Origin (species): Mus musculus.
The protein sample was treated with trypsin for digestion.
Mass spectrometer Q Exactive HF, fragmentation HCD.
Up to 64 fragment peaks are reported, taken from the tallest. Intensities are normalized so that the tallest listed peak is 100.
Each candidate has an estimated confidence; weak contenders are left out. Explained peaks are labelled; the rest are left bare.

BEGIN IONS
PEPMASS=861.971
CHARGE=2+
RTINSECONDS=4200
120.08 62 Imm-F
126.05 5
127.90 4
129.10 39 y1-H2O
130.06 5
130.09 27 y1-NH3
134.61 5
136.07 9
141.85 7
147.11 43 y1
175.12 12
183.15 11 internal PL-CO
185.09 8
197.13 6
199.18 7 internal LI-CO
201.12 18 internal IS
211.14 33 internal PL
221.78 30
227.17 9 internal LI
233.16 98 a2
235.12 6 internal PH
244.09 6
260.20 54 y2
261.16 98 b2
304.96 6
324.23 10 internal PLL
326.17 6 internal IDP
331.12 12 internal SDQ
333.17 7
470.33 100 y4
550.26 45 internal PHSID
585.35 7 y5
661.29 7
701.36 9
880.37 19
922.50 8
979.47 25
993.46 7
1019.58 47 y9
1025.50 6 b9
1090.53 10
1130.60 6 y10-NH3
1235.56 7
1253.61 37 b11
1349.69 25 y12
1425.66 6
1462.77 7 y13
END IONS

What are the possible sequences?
{"FLISDQPHSIDPLLK": "99%"}

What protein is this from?
Cullin-associated NEDD8-dissociated protein 2 (Cand2, Q6ZQ73), residues 995 to 1009.

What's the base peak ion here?
Ion: y4. m/z: 470.33. Corresponds to the last 4 residues (PLLK), charge 1+.

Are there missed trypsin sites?
No missed sites.